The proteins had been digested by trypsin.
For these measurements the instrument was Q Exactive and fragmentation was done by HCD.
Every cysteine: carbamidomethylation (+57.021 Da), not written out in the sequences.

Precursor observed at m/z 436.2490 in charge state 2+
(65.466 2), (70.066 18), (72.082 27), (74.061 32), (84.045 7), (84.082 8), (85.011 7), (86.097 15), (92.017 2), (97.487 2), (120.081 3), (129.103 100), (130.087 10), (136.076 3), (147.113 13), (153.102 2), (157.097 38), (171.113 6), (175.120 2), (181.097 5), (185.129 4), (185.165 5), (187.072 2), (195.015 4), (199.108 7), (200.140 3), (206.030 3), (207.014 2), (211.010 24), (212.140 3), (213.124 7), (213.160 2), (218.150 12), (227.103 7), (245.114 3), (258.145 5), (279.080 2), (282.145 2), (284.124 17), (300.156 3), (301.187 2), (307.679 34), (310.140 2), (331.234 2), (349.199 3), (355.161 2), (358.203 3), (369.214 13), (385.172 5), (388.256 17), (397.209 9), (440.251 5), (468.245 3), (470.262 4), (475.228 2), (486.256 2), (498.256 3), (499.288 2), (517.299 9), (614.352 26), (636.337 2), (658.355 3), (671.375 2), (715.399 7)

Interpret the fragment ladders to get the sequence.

Precursor m/z 436.2490 at 2+ works out to 870.483 Da neutral mass.

From a start of water plus a proton (19.018), the y ions read from the C-terminal end:
y1 147.113: +128.095 = K
y2 218.150: +71.037 = A
y3 331.234: +113.084 = L/I
y4 388.256: +57.022 = G
y5 517.299: +129.043 = E
y6 614.352: +97.053 = P
y7 715.399: +101.047 = T
From the final y ion to the whole peptide (MH+): 156.09 = a gap that may be R, or G + V (this step gives no order)

With a proton (1.007) as the starting point, the b ladder from the N-terminus reads:
b 157.097: +156.090 = a gap that may be R, or G + V (this step gives no order)
b 258.145: +101.048 = T

Reading, N- to C-terminus: [156.090]TPEGLAK (unresolved stretches are given as masses). I and L are not distinguished.

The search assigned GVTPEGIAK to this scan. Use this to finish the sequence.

- GV: calculated 156.090, observed 156.090
Peptide mass: 870.481 Da (calculated).

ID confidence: confident
Peak labels:
- 147.113: y1
- 218.150: y2
- 331.234: y3
- 388.256: y4
- 517.299: y5
- 614.352: y6
- 307.679: y6²⁺
- 715.399: y7
- 358.203: y7²⁺
- 157.097: b2
- 258.145: b3
- 130.087: y1-NH3
- 200.140: y2-H2O
- 499.288: y5-H2O
- 349.199: y7-H2O²⁺
- 636.337: b7-H2O
- 129.103: a2
- 171.113: int GI
- 181.097: int TP-H2O
- 185.129: int IA
- 187.072: int EG
- 199.108: int TP
- 227.103: int PE
- 282.145: int EGI-H2O
- 284.124: int PEG
- 300.156: int EGI
- 385.172: int TPEG
- 397.209: int PEGI
- 468.245: int PEGIA
- 70.066: P immonium
- 72.082: V immonium
- 74.061: T immonium
- 84.045: E-H2O immonium
- 84.082: K-NH3 immonium
- 86.097: L/I immonium